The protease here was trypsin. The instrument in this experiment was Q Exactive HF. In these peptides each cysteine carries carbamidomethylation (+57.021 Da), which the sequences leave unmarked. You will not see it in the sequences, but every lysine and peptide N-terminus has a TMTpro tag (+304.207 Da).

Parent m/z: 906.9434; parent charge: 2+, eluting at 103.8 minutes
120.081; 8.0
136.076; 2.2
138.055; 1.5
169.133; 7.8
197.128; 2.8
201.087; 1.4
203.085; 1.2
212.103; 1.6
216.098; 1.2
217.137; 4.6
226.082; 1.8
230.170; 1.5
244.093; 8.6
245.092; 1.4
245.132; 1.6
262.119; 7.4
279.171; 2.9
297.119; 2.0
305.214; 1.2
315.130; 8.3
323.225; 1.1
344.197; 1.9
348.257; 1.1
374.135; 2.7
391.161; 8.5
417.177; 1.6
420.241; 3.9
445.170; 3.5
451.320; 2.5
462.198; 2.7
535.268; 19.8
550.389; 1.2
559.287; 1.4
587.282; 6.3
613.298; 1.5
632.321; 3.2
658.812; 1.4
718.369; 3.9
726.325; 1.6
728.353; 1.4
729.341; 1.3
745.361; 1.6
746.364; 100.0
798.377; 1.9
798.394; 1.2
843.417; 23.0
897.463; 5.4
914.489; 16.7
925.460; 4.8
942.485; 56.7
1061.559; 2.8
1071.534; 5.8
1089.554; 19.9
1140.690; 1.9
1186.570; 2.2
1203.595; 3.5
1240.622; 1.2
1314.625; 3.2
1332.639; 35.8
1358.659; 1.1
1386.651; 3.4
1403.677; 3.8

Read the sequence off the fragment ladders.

With m/z 906.9434 and charge 2+, the precursor has a neutral mass of 1811.872 Da.

Take a proton (1.007) as the start and read the b series from the N-terminus:
b1 420.241: +419.234 = D with the terminal +304.21
b2 535.268: +115.027 = D
b3 632.321: +97.053 = P
b4 746.364: +114.043 = N
b5 843.417: +97.053 = P
b6 942.485: +99.068 = V
b7 1089.554: +147.069 = F
b8 1203.595: +114.041 = N
b9 1332.639: +129.044 = E
b10 1403.677: +71.038 = A
Last b -> MH+ - H2O (whole peptide): 391.19 = unidentified residues

Combined: DDPNPVFNEA<391.19>. These steps give only the mass of each gap.

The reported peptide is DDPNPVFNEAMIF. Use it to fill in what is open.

Gap 391.19 -> MIF (391.193)
Whole peptide: calculated 1811.872 Da, measured 1811.872.

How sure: confident
Ions assigned:
120.081,immonium F
169.133,internal PV-CO
197.128,internal PV
201.087,internal EA
203.085,internal AM
212.103,internal PN
216.098,internal NE-CO
217.137,internal MI-CO
226.082,internal NE-H2O
244.093,internal NE
245.132,internal MI
262.119,internal FN
279.171,y2+
297.119,internal NEA-H2O
305.214,cleaved tag
315.130,internal NEA
344.197,internal PVF
391.161,internal FNE
420.241,b1+
462.198,internal FNEA
535.268,b2+
587.282,internal PVFNE
632.321,b3+
718.369,a4+
728.353,b4-H2O+
729.341,b4-NH3+
746.364,b4+
843.417,b5+
914.489,a6+
925.460,b6-NH3+
942.485,b6+
1061.559,a7+
1071.534,b7-H2O+
1089.554,b7+
1186.570,b8-NH3+
1203.595,b8+
1314.625,b9-H2O+
1332.639,b9+
1386.651,b10-NH3+
1403.677,b10+